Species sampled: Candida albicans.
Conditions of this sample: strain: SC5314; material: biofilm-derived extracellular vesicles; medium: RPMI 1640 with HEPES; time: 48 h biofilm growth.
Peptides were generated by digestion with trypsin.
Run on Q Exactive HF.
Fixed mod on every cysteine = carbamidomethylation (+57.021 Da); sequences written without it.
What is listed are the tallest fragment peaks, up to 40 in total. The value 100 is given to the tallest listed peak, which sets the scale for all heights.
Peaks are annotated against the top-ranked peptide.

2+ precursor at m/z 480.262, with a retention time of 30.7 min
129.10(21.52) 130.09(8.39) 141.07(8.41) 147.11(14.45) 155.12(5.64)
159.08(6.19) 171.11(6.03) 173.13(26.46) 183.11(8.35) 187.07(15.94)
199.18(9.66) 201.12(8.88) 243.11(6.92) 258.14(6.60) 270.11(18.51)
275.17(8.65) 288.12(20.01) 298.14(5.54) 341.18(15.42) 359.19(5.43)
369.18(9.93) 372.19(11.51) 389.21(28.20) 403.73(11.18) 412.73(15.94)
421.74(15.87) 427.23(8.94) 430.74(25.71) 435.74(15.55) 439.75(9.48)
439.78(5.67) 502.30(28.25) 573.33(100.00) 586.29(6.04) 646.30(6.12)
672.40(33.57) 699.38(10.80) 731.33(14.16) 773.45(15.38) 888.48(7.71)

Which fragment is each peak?
147.11 is y1, 275.17 is y2, 389.21 is y3, 502.30 is y4, 573.33 is y5, 672.40 is y6, 773.45 is y7, 888.48 is y8, 187.07 is b2, 288.12 is b3, 129.10 is y1-H2O, 130.09 is y1-NH3, 258.14 is y2-NH3, 372.19 is y3-NH3, 435.74 is y8-H2O 2+, 270.11 is b3-H2O, 369.18 is b4-H2O, 159.08 is a2, 171.11 is internal VA, 173.13 is internal TV-CO, 183.11 is internal TV-H2O, 201.12 is internal TV, 243.11 is internal NQ, 427.23 is internal AINQ

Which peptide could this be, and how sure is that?
  ADTVAINQK, 0.99

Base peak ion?
The peak at m/z 573.33 is assigned to y5, which represents the last 5 residues (AINQK), charge 1+.

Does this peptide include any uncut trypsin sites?
None present.

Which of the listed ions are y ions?
y1, y2, y3, y4, y5, y6, y7 and y8.

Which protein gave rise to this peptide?
Pex11p (PEX11, A0A1D8PQD7), residues 186 to 194.